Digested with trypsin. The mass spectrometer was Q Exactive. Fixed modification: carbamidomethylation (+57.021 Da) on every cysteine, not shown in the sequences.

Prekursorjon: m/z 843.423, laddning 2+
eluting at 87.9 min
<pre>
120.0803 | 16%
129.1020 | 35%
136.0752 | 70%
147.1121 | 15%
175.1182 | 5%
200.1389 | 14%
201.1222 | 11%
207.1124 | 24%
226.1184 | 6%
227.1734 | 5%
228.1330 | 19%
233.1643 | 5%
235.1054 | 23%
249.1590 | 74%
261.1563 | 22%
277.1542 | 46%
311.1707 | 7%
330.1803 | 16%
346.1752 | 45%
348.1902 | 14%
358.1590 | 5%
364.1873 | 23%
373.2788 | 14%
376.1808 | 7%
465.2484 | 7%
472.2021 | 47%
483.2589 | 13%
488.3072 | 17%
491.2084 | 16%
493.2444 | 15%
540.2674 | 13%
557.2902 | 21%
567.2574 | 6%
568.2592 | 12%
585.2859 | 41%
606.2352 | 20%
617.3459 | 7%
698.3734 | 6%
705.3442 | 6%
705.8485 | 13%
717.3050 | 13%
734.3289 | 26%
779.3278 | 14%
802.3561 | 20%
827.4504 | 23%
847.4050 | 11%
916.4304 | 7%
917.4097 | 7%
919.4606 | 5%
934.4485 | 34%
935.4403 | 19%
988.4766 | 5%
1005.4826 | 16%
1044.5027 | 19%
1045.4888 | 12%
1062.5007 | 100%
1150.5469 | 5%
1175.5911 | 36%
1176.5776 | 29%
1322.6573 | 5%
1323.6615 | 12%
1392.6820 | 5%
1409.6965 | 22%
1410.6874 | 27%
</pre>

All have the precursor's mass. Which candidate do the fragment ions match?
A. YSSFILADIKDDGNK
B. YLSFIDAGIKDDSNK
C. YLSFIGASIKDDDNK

Answer: C
Series b and y, matched ions: 2 for A, 10 for B and 16 for C.

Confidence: 0.99
Peak assignments: imm. F at 120.0803, y1-H2O at 129.1020, imm. Y at 136.0752, y1 at 147.1121, internal LS at 201.1222, internal SF-CO at 207.1124, internal SF at 235.1054, a2 at 249.1590, y2 at 261.1563, b2 at 277.1542, internal LSF-H2O at 330.1803, b3-H2O at 346.1752, internal LSF at 348.1902, b3 at 364.1873, y3 at 376.1808, y4 at 491.2084, b4-H2O at 493.2444, y5 at 606.2352, y13(2+) at 705.3442, y6-NH3 at 717.3050, y6 at 734.3289, y7 at 847.4050, y8-H2O at 916.4304, y8-NH3 at 917.4097, y8 at 934.4485, y9 at 1005.4826, y10-H2O at 1044.5027, y10-NH3 at 1045.4888, y10 at 1062.5007, y11 at 1175.5911, y12 at 1322.6573, y13-NH3 at 1392.6820, y13 at 1409.6965